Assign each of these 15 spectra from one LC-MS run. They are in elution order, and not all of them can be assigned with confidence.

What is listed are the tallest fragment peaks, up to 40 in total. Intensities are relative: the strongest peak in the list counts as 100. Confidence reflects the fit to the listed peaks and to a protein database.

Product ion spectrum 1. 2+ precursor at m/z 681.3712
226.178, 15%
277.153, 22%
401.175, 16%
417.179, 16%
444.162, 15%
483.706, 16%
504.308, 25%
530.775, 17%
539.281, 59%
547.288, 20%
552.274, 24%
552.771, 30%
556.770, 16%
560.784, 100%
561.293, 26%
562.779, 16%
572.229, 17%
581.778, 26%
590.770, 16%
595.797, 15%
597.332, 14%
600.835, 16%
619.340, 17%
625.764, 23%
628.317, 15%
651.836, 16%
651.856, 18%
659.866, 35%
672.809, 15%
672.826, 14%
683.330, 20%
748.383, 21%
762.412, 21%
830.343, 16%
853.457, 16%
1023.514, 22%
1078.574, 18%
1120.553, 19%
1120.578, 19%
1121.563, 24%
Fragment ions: [(504.308, "y4"), (1023.514, "y9"), (1120.578, "y10 +P"), (560.784, "y10^2"), (597.332, "b6"), (748.383, "y6-NH3"), (552.274, "y10-NH3^2"), (552.771, "y10-NH3^2+i")]
Ranked matches:
- KIPGNSNFVK[Carbamyl]SK (prob. 30%)
- KIPGNSNFVKSK[Carbamyl] (prob. 10%)
Neutral mass: 1360.728 Da

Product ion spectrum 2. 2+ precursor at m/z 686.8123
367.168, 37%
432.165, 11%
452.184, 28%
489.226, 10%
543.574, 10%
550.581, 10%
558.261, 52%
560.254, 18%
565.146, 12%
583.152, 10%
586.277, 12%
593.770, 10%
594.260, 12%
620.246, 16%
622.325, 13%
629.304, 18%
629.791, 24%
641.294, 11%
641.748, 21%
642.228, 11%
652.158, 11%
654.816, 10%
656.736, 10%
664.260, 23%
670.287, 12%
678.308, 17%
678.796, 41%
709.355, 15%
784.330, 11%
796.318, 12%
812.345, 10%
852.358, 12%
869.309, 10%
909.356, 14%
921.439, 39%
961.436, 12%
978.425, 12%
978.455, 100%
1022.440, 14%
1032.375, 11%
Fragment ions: [(622.325, "y6"), (709.355, "y7 +S"), (921.439, "y9 +PD"), (978.455, "y10 +G"), (558.261, "y11^2 +H"), (593.770, "y12^2 +A"), (629.304, "y13^2 +A"), (452.184, "b5"), (664.260, "b7 +PD"), (961.436, "y10-NH3")]
Ranked matches:
- N[Deamidated]AAHGPDSFASAAR (prob. 85%)
Modifications: deamidation on N1 | Molecular formula: C57H85N19O21 | Matched intensity: 42% | Bond coverage: 7 of 13 | Neutral mass: 1371.610 Da | Residues the ladder does not order: P6-D7, F9-R14

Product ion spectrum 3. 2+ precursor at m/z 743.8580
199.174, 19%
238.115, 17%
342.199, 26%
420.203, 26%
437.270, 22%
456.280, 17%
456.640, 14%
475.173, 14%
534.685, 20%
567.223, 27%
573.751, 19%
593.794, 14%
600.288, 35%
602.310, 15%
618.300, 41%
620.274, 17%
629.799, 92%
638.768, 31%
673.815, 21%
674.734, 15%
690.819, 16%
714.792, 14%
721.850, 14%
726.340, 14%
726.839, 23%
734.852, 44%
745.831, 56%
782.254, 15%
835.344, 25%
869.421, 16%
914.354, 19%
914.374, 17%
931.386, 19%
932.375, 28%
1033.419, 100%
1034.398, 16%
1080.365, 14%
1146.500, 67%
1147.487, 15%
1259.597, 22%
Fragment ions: -
Ranked matches: unidentified
Neutral mass: 1485.701 Da

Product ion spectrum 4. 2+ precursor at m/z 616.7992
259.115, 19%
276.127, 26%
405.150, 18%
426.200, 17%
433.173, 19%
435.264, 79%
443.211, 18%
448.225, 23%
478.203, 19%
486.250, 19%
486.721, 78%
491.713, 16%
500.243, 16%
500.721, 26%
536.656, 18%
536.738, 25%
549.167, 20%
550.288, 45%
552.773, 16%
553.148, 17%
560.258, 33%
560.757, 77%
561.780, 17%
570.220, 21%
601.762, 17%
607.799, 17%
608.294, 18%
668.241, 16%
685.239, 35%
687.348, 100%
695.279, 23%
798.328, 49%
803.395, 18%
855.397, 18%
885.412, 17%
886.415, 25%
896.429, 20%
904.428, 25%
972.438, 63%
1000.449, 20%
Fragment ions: [(435.264, "y3 +IFR"), (550.288, "y4 +D"), (687.348, "y5 +H"), (885.412, "y7 +S[Dehydrated]E"), (443.211, "y7^2"), (972.438, "y8 +S"), (486.721, "y8^2"), (560.258, "y9^2 +F"), (798.328, "b7"), (478.203, "y8-NH3^2"), (607.799, "p-H2O^2"), (608.294, "p-NH3^2")]
Ranked matches:
- IFSS[Dehydrated]EHDIFR (prob. 50%)
- IFSSE[Dehydrated]HDIFR (prob. 40%)
Neutral mass: 1231.584 Da

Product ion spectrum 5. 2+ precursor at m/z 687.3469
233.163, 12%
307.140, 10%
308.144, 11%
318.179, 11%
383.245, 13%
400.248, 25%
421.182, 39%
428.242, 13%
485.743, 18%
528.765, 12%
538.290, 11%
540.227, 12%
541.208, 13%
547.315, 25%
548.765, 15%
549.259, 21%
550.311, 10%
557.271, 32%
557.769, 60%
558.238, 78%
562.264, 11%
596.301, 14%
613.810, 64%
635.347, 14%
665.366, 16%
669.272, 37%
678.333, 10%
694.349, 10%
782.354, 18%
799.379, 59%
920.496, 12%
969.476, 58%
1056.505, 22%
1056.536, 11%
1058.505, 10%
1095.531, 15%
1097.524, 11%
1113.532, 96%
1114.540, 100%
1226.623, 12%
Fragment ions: [(307.140, "y2 +C[Carbamidomethyl]K"), (421.182, "y3 +N"), (558.238, "y4 +H"), (799.379, "y6 +LQ"), (969.476, "y8 +GL"), (1056.505, "y9 +S"), (528.765, "y9^2"), (1113.532, "y10 +G"), (557.271, "y10^2"), (1226.623, "y11 +L"), (613.810, "y11^2"), (318.179, "b3 +FLG"), (540.227, "y4-H2O"), (541.208, "y4-NH3"), (669.272, "y5-NH3"), (782.354, "y6-NH3"), (1095.531, "y10-H2O"), (548.765, "y10-NH3^2"), (233.163, "a2"), (678.333, "p-H2O^2"), (1114.540, "y10+i")]
Ranked matches:
- FLGSGLLQHNC[Carbamidomethyl]K (prob. 99%)
Modifications: carbamidomethylation on C11 | Molecular formula: C60H96N18O17S | Matched intensity: 70% | Bond coverage: 8 of 11 | Neutral mass: 1372.679 Da | Residues the ladder does not order: G5-L6, L7-Q8, C11-K12

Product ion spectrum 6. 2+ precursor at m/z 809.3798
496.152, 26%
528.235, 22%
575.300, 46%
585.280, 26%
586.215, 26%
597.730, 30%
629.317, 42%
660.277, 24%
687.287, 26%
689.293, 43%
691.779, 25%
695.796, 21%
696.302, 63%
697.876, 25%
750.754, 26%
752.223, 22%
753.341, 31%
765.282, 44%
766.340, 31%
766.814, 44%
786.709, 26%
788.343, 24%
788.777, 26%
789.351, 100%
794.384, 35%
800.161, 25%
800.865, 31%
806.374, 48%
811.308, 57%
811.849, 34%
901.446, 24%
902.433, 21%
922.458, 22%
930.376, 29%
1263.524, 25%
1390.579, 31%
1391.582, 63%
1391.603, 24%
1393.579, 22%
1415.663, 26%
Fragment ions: [(629.317, "y7"), (789.351, "y8 +C[Carbamidomethyl]"), (902.433, "y9 +I"), (1263.524, "y12 +DDM"), (1391.603, "y13 +Q"), (696.302, "y13^2"), (585.280, "b5"), (687.287, "y13-H2O^2"), (800.865, "p-NH3^2")]
Ranked matches:
- LIQDDMIC[Carbamidomethyl]AGSVQ[Ammonia-loss]GK (prob. 25%)
Neutral mass: 1616.745 Da

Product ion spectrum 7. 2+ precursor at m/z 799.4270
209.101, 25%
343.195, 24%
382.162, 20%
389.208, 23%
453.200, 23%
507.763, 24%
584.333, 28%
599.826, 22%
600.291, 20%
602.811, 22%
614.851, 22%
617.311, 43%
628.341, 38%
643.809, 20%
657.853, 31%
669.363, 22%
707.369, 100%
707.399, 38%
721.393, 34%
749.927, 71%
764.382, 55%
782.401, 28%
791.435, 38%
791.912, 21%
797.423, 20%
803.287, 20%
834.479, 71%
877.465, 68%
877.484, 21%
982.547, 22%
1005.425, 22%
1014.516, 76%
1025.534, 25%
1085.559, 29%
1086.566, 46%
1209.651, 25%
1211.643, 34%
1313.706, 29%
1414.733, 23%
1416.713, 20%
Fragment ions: [(389.208, "y3 +QNK"), (617.311, "y4 +K[Succinyl]"), (764.382, "y5 +F"), (877.484, "y6 +L"), (1014.516, "y7 +H"), (507.763, "y7^2"), (1085.559, "y8 +A"), (599.826, "y9^2 +I"), (628.341, "y10^2 +G"), (707.369, "y12^2 +TG"), (343.195, "b4"), (584.333, "b7 +GIA"), (721.393, "b8 +H"), (834.479, "b9 +L"), (1209.651, "b11 +FK[Succinyl]"), (669.363, "b12^2 +Q"), (600.291, "y4-NH3"), (209.101, "internal AH")]
Ranked matches:
- ALTGGIAHLFK[Succinyl]QNK (prob. 85%)
Modifications: succinylation on K11 | Molecular formula: C72H116N20O21 | Matched intensity: 51% | Bond coverage: 10 of 13 | Neutral mass: 1596.839 Da | Residues the ladder does not order: A1-L2, T3-G4, N13-K14

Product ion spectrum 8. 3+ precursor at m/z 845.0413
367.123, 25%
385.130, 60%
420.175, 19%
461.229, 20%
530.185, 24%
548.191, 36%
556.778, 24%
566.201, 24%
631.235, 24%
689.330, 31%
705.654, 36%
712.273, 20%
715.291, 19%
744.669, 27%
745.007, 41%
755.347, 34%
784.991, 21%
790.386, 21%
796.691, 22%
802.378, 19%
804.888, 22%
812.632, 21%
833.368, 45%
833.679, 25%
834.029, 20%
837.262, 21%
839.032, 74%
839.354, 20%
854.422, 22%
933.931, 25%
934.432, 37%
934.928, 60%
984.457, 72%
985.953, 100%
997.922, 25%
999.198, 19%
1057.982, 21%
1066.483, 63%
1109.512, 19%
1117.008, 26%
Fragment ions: [(790.386, "y6"), (689.330, "y11^2"), (933.931, "y15^2"), (984.457, "y16^2 +T"), (566.201, "b5"), (997.922, "b17^2"), (385.130, "b4-H2O"), (548.191, "b5-H2O"), (839.032, "p-H2O^3"), (839.354, "p-NH3^3"), (934.432, "y15^2+i"), (934.928, "y15^2+2i")]
Ranked matches:
- EGDTYTC[Carbamidomethyl]VVMHEALHNHYTQK (prob. 85%)
Modifications: carbamidomethylation on C7 | Molecular formula: C108H161N31O36S2 | Matched intensity: 38% | Bond coverage: 5 of 20 | Neutral mass: 2532.102 Da | Residues the ladder does not order: E1-Y5, C7-M10, H11-H15, N16-H17, Y18-K21

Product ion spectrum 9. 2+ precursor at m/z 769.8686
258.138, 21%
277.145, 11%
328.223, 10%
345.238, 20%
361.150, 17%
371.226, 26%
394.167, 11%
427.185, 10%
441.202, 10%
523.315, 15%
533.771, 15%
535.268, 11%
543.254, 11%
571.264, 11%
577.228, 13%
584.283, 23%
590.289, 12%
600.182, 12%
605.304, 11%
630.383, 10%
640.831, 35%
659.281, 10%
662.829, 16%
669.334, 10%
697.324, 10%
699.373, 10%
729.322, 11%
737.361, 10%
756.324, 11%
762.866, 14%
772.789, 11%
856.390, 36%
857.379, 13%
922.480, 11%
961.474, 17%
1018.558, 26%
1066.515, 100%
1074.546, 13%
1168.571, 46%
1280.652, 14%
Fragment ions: [(630.383, "y6"), (1018.558, "y9 +PQY"), (361.150, "b3 +C[Carbamidomethyl]SL")]
Ranked matches:
- C[Carbamidomethyl]SLC[Carbamidomethyl]PQYSVAVVR (prob. 50%)
Neutral mass: 1537.723 Da

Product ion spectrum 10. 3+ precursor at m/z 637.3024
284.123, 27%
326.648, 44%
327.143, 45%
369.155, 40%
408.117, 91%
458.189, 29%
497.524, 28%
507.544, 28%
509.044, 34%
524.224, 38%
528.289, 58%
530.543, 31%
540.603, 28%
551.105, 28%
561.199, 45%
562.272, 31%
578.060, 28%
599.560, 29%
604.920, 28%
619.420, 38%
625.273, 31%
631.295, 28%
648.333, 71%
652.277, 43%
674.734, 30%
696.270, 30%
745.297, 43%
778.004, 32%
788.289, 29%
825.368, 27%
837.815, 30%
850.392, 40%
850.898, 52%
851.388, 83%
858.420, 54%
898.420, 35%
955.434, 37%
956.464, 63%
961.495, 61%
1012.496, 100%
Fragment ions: [(528.289, "y4"), (858.420, "y7 +GC[Carbamidomethyl]L"), (1012.496, "y9 +GP"), (850.392, "y15^2"), (652.277, "b6"), (326.648, "b6^2"), (898.420, "b8 +FV"), (955.434, "b9 +G"), (631.295, "p-H2O^3"), (850.898, "y15^2+i")]
Ranked matches:
- PISC[Carbamidomethyl]GHFVGPGC[Carbamidomethyl]LPHFK (prob. 90%)
Modifications: carbamidomethylation on C4 and carbamidomethylation on C12 | Molecular formula: C87H128N24O21S2 | Matched intensity: 29% | Bond coverage: 6 of 16 | Neutral mass: 1908.885 Da | Residues the ladder does not order: P1-I2, S3-H6, F7-V8, G11-L13, P14-K17

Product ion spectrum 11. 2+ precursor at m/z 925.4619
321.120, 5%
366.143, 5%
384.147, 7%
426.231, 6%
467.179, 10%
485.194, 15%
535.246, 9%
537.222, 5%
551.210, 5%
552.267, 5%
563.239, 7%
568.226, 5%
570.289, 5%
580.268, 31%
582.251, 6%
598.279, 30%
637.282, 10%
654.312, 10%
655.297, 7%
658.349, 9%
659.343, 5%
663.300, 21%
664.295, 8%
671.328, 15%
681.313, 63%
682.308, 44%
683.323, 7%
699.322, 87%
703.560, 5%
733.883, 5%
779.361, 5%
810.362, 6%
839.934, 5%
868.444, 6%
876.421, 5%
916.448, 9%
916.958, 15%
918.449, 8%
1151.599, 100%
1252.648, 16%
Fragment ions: [(658.349, "y5"), (1151.599, "y10"), (1252.648, "y11 +T"), (733.883, "y13^2 +TL"), (839.934, "y15^2 +PN[Deamidated]"), (868.444, "y16^2 +G"), (384.147, "b4"), (485.194, "b5 +T"), (598.279, "b6 +L"), (699.322, "b7 +T"), (366.143, "b4-H2O"), (467.179, "b5-H2O"), (580.268, "b6-H2O"), (681.313, "b7-H2O"), (671.328, "a7"), (916.448, "p-H2O^2"), (916.958, "p-NH3^2")]
Ranked matches:
- NGPN[Deamidated]TLTPPPTTPEWVK (prob. 65%)
- N[Deamidated]GPNTLTPPPTTPEWVK (prob. 20%)
Neutral mass: 1848.909 Da

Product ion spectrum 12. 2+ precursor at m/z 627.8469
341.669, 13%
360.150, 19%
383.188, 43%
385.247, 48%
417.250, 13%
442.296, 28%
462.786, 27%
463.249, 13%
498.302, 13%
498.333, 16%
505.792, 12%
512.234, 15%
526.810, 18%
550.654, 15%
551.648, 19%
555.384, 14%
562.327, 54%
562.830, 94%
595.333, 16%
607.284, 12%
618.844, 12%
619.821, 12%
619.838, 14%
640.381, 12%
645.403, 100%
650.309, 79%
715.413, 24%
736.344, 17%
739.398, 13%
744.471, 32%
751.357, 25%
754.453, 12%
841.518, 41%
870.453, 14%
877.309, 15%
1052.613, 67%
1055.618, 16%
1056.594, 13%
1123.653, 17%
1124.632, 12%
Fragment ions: [(385.247, "y3 +PLR"), (498.333, "y4 +I"), (645.403, "y5 +F"), (744.471, "y6 +V"), (841.518, "y7 +P"), (462.786, "y8^2 +T[Dehydrated]"), (498.302, "y9^2 +A"), (1052.613, "y10 +G"), (526.810, "y10^2"), (1123.653, "y11 +A"), (562.327, "y11^2"), (870.453, "b9"), (618.844, "p-H2O^2")]
Ranked matches:
- MAGAT[Dehydrated]PVFIPLR (prob. 90%)
Modifications: dehydration on T5 | Molecular formula: C59H95N15O13S | Matched intensity: 44% | Bond coverage: 9 of 11 | Neutral mass: 1253.679 Da | Residues the ladder does not order: P10-R12

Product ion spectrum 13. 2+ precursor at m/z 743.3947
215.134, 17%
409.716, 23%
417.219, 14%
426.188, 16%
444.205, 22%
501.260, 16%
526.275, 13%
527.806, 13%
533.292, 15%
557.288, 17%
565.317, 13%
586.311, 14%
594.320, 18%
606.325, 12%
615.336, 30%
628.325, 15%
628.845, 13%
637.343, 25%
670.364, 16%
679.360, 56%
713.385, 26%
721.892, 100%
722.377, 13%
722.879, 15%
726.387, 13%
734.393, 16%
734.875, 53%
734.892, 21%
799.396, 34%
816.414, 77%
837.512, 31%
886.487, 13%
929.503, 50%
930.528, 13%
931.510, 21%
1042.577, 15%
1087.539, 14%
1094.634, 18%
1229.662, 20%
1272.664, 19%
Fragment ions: [(679.360, "y4"), (816.414, "y5 +H"), (929.503, "y6 +I"), (1042.577, "y7 +I"), (586.311, "y8^2 +E"), (1272.664, "y9 +T"), (444.205, "b4"), (557.288, "b5 +I"), (670.364, "b6 +I"), (799.396, "y5-NH3"), (628.325, "y9-NH3^2"), (426.188, "b4-H2O"), (734.393, "p-H2O^2"), (734.892, "p-NH3^2")]
Ranked matches:
- NVTEIIHFWK[Carbamyl]R (prob. 85%)
Modifications: carbamylation on K10 | Molecular formula: C69H104N20O17 | Matched intensity: 40% | Bond coverage: 6 of 10 | Neutral mass: 1484.775 Da | Residues the ladder does not order: N1-V2, F8-R11

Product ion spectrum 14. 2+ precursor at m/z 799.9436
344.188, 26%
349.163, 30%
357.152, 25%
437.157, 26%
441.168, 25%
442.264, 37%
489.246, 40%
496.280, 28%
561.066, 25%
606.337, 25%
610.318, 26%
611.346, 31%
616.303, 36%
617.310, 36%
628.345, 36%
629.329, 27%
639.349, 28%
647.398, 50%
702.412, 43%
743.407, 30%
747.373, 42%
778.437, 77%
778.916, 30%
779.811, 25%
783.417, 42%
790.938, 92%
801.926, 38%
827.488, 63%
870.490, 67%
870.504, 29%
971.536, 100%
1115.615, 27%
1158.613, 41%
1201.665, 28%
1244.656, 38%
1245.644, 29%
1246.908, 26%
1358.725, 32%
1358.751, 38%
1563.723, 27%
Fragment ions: [(702.412, "y6"), (870.504, "y8 +AP"), (971.536, "y9 +T"), (1244.656, "y11 +SW"), (743.407, "y13^2 +QL"), (442.264, "b4"), (628.345, "b5 +W"), (790.938, "p-H2O^2")]
Ranked matches:
- IQLSWTAPGKVLDK[Carbamyl] (prob. 25%)
- IQLSWTAPGK[Carbamyl]VLDK (prob. 15%)
Neutral mass: 1597.873 Da

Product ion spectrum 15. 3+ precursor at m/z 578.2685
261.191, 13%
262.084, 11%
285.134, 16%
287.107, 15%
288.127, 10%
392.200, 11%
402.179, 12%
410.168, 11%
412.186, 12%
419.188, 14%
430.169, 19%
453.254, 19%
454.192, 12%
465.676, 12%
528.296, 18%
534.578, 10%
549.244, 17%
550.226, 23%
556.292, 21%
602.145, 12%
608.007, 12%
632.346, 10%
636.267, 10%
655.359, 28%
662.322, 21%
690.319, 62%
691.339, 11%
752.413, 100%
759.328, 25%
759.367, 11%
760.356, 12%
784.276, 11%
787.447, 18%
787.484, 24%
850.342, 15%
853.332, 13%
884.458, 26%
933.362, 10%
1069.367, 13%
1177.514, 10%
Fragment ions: [(556.292, "y4"), (655.359, "y5 +V"), (752.413, "y6 +P"), (430.169, "b4"), (690.319, "b6 +FL"), (850.342, "b7 +C[Carbamidomethyl]"), (1177.514, "b10 +MPV"), (392.200, "y3-NH3"), (662.322, "a6")]
Ranked matches:
- QGFD[Dehydrated]FLC[Carbamidomethyl]MPVFHPR (prob. 35%)
Neutral mass: 1731.784 Da

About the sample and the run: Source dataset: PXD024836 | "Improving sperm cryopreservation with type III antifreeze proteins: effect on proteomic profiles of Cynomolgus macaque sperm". The sample: organism: Macaca fascicularis; material: sperm. Proteins were proteolysed with trypsin. Analysis was carried out on timsTOF Pro.